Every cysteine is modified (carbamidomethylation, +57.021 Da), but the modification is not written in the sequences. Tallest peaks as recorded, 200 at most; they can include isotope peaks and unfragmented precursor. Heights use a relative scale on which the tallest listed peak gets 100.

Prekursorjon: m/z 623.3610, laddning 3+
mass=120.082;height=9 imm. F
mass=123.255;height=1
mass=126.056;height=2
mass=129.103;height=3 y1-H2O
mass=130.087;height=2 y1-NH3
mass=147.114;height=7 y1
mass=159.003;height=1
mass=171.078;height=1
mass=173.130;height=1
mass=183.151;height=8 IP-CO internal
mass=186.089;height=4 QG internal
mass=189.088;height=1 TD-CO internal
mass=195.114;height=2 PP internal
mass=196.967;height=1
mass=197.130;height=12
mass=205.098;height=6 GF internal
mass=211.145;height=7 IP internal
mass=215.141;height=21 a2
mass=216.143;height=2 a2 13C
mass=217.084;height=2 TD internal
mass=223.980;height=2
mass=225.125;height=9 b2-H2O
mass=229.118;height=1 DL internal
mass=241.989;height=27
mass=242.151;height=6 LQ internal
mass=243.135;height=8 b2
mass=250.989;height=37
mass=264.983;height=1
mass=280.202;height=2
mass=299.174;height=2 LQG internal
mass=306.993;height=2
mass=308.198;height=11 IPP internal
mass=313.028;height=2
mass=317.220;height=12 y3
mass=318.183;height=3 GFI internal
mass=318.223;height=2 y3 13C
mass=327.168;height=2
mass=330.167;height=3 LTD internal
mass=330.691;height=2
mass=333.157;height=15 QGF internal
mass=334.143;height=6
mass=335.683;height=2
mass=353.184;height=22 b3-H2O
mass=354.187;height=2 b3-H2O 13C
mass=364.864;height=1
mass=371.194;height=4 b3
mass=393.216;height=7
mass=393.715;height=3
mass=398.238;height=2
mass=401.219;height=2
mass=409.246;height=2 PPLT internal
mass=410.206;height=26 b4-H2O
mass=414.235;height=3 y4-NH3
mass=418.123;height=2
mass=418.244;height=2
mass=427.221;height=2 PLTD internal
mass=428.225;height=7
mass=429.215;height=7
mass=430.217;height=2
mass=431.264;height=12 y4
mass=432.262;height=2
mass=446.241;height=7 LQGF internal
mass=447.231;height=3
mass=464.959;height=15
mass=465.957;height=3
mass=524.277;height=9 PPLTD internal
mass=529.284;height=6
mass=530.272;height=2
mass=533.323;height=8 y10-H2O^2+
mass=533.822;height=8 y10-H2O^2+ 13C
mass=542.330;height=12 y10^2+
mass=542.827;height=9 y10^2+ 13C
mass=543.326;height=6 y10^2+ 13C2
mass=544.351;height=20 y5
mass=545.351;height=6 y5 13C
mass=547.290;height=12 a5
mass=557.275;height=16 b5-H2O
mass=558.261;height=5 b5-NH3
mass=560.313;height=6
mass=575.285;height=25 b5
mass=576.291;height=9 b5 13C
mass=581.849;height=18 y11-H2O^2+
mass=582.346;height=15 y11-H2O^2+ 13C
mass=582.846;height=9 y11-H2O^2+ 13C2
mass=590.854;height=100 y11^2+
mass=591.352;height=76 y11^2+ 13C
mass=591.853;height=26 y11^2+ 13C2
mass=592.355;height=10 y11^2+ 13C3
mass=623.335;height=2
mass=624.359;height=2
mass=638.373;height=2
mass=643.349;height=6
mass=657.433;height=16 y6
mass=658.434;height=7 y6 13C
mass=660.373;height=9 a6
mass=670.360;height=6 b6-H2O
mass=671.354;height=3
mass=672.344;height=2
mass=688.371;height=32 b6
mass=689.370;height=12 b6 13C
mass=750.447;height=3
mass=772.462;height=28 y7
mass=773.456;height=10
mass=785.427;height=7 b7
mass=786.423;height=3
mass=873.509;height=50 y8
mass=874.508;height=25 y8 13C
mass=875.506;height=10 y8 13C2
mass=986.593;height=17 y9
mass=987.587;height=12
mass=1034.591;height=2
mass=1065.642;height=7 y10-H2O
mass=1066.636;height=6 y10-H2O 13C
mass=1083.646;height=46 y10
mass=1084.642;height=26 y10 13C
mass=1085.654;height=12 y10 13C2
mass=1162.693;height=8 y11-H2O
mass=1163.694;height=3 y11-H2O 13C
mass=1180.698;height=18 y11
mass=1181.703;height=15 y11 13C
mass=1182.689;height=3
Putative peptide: ELQGFIPPLTDLLNGLK, probability 99%
Theoretical neutral mass: 1867.0455 Da | Error: +8.4 ppm | Protein: Circadian-associated transcriptional repressor (CIART, Q8N365) | Position in protein: 125-141 | Taxon: Homo sapiens | Neutral mass: 1867.061 Da | Stretches of unproven order: E1-L2, G4-F5, G15-L16

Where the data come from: Sample source (organism): Homo sapiens. The proteins had been digested by trypsin. Fragmentation technique: HCD.